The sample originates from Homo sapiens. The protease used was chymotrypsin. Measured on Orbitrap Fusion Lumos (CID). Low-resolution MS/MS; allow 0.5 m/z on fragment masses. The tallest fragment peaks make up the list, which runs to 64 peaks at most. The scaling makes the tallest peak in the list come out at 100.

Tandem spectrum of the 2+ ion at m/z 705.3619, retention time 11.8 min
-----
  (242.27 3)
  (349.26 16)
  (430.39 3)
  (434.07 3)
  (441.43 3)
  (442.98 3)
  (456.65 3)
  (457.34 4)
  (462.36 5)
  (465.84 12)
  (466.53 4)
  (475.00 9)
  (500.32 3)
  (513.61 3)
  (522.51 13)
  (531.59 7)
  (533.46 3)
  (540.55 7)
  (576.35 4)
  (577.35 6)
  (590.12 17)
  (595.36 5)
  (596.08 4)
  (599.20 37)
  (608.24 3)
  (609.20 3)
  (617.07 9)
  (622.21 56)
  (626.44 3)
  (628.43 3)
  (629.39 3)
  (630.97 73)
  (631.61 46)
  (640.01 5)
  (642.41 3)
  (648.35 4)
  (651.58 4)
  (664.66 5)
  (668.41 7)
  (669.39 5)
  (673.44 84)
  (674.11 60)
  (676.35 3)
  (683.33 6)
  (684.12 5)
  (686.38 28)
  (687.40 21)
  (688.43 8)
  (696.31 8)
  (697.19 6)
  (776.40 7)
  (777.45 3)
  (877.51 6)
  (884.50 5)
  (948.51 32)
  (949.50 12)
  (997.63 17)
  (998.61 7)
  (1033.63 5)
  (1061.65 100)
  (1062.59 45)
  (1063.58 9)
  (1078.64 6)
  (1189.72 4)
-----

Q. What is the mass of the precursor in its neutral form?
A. 1408.709 Da, obtained as 2 × (m/z − 1.00728).

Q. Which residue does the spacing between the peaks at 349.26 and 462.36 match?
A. The spacing of 113.10 matches leucine or isoleucine (L/I), whose residue mass is 113.08.

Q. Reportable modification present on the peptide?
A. Yes - oxidation on M5.

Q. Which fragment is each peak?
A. 349.26 [y3]; 430.39 [b4]; 462.36 [y4]; 465.84 [b9-H2O++]; 475.00 [b9++]; 522.51 [b10-H2O++]; 533.46 [y5]; 577.35 [b5]; 630.97 [b12++]; 648.35 [b6]; 696.31 [precursor-H2O++]; 776.40 [b7]; 777.45 [b7 iso1]; 877.51 [b8]; 948.51 [b9]; 949.50 [b9 iso1]; 1061.65 [b10]; 1062.59 [b10 iso1]

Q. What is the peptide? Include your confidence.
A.
  TTRAM[+15.9949]AQTAIKAM	near certain

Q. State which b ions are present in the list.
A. b4, b5, b6, b7, b8, b9, b10 and b12.